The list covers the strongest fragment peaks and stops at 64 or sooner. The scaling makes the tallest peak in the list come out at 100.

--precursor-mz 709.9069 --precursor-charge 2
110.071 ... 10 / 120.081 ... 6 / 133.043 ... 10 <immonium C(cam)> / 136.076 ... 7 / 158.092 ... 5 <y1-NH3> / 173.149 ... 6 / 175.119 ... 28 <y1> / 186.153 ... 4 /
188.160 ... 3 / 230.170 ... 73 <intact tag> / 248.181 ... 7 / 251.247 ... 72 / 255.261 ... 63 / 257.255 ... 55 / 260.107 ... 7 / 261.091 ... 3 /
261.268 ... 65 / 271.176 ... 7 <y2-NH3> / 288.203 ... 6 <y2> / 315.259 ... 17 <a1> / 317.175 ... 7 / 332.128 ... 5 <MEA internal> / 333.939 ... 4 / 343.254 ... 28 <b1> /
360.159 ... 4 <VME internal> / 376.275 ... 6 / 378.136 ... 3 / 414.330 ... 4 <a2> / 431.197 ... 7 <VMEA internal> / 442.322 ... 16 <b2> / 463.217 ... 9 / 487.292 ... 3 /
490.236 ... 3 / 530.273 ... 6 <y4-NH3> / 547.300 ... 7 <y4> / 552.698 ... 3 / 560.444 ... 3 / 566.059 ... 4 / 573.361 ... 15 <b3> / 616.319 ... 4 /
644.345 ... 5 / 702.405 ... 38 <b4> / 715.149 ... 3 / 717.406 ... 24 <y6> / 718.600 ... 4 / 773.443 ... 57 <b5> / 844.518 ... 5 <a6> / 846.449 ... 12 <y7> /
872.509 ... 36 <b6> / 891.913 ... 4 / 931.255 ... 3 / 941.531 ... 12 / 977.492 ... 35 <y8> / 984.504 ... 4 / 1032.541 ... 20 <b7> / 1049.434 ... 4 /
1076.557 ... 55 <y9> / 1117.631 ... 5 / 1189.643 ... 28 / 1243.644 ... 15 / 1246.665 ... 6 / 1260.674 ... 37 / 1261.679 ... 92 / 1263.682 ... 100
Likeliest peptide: [+229.1629]-LVMEAVC[+57.0215]VIR
P(correct): 99%
Error: +0.3 ppm
Matched intensity: 43%
Bonds covered: 9 of 9
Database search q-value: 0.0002
Protein: Dynein heavy chain, axonemal (MGAL_10B002920, A0A8B6BVQ6)
Organism: Mytilus galloprovincialis
Observed mass: 1417.799 Da
Order taken from the database: none

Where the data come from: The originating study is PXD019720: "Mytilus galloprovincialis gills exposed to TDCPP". The sample derives from Mytilus galloprovincialis. Experimental condition: run type: fraction series; material: gills; mixed conditions: control, solvent control (acetone) and TDCPP 10 µg/L at 7 and 28 days; extract: high pH reversed-phase peptide fraction; fraction: fraction 7. Proteins were cut into peptides with trypsin. For these measurements the instrument was LTQ Orbitrap Elite.